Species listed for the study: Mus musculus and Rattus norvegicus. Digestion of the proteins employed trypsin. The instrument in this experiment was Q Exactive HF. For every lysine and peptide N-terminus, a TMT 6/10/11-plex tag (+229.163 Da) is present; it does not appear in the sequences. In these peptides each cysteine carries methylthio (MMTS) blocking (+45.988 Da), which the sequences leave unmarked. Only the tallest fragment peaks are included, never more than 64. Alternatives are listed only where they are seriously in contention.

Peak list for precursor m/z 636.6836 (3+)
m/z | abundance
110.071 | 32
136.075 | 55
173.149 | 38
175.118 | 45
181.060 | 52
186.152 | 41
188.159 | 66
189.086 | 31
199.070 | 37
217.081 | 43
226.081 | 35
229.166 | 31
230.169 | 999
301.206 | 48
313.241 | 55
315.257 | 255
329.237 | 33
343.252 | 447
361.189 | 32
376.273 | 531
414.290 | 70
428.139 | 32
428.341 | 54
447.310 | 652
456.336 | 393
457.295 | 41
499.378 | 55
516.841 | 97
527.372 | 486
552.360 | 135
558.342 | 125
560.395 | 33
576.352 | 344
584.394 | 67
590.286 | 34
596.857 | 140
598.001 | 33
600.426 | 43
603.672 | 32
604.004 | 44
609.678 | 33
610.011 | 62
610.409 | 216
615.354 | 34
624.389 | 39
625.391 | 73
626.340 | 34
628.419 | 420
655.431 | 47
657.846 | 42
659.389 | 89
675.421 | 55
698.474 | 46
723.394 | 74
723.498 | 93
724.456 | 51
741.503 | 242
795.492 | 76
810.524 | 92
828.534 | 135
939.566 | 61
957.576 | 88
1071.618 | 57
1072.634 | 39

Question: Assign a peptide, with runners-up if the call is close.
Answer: ILATLSENNM[Oxidation]EAK (near certain, 99%)

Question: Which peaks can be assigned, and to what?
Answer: 189.09 internal SE-CO, 199.07 internal SE-H2O, 217.08 internal SE, 230.17 cleaved tag, 315.26 a1, 343.25 b1, 376.27 y1, 428.34 a2, 447.31 y2, 456.34 b2, 499.38 a3, 527.37 b3, 558.34 y3-H2O, 576.35 y3, 600.43 a4, 610.41 b4-H2O, 615.35 precursor-CH4SO(3+), 628.42 b4, 659.39 y4-CH4SO, 723.50 b5-H2O, 741.50 b5, 810.52 b6-H2O, 828.53 b6, 939.57 b7-H2O, 957.58 b7, 1071.62 b8